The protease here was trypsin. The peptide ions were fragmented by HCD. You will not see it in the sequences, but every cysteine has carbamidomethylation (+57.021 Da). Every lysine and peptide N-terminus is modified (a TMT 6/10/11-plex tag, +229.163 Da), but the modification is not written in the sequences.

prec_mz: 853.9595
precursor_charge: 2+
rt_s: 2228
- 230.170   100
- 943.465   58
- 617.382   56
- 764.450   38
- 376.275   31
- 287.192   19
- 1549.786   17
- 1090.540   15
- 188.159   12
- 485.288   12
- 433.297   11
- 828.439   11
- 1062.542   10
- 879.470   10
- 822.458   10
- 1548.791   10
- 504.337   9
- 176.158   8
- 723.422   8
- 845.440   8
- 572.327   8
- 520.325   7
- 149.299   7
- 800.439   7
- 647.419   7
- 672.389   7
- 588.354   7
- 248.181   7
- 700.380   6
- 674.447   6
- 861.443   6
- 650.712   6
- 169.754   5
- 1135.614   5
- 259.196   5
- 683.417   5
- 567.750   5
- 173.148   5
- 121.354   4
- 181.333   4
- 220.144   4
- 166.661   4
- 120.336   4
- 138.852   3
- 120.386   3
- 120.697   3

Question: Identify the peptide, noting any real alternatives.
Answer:
- GPTSQQDFPSGK, firm

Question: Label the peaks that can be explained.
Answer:
376.28 → y1
433.30 → y2
520.33 → y3
617.38 → y4
764.45 → y5
879.47 → y6
1135.61 → y8
287.19 → b1
485.29 → b3
572.33 → b4
700.38 → b5
828.44 → b6
943.47 → b7
1090.54 → b8
259.20 → a1
672.39 → a5
1062.54 → a8
845.44 → precursor-NH3²⁺
230.17 → tag ion

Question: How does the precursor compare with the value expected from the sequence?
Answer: Using the theoretical m/z of 853.9593, one obtains an error of +0.2 ppm.

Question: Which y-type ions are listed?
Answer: y1, y2, y3, y4, y5, y6 and y8.

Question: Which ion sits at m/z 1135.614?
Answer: The m/z 1135.614 peak is y8, meaning the last 8 residues (QQDFPSGK), charge 1+.